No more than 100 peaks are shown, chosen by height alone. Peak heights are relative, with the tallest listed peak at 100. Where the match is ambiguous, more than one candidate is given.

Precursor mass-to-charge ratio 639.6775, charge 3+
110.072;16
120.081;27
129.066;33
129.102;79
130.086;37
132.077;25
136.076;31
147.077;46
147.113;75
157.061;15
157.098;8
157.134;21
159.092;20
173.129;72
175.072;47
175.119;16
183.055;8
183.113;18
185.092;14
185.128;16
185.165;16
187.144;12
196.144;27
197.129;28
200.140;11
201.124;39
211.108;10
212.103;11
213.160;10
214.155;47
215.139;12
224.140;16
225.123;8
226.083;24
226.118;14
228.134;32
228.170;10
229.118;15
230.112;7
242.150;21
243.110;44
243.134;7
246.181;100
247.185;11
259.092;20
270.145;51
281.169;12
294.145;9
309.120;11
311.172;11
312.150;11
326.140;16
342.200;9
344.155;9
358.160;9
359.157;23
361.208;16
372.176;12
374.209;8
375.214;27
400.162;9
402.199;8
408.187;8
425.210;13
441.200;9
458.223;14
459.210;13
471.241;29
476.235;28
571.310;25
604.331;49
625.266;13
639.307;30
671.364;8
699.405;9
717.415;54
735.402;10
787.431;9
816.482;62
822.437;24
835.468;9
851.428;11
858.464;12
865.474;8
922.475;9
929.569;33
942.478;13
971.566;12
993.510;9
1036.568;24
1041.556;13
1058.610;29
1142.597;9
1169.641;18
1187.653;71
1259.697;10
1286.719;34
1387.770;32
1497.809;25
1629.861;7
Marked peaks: y1-H2O 129.102; y1-NH3 130.086; a2 147.077; y1 147.113; b2-H2O 157.061; internal-SL-CO 173.129; b2 175.072; internal-SL-H2O 183.113; internal-IV-CO 185.165; internal-LN-CO 200.140; internal-SL 201.124; internal-VE-H2O 211.108; internal-QT-H2O 212.103; internal-IV 213.160; internal-EI-CO 215.139; internal-EI-H2O 225.123; internal-LN 228.134; y2-H2O 228.170; internal-VE 229.118; internal-QT 230.112; internal-NQ 243.110; internal-EI 243.134; y2 246.181; y2 iso1 247.185; internal-EE 259.092; b3-H2O 270.145; internal-EIV 342.200; internal-NQT 344.155; internal-VEE 358.160; internal-KDD 359.157; y3 361.208; internal-EEI 372.176; b4 402.199; y4-H2O 458.223; y4-NH3 459.210; y4 476.235; y5 604.331; y6-H2O 699.405; y6 717.415; y7 816.482; y8 929.569; y9 1058.610; y10-H2O 1169.641; y10 1187.653; y11 1286.719; y12 1387.770; y13-H2O 1497.809; y14 1629.861
Candidate peptides: {"SSLNQTVEEIVIKDDVK": "99%"}
Precursor mass error: +0.2 ppm | Share of listed intensity explained: 62% | Measured neutral mass: 1916.011 Da | Stretches of unproven order: none

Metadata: The study covers Spodoptera frugiperda and Trichoplusia ni. Sample conditions: strain: Sf21; material: cells; extract: tryptic peptides, high pH reversed-phase prefractionated; method: MaxQuant Andromeda peak list, HCD FTMS. The peptides result from digestion with trypsin. The peak lists were processed by MaxQuant, which moves fragments of known charge to their 1+ m/z.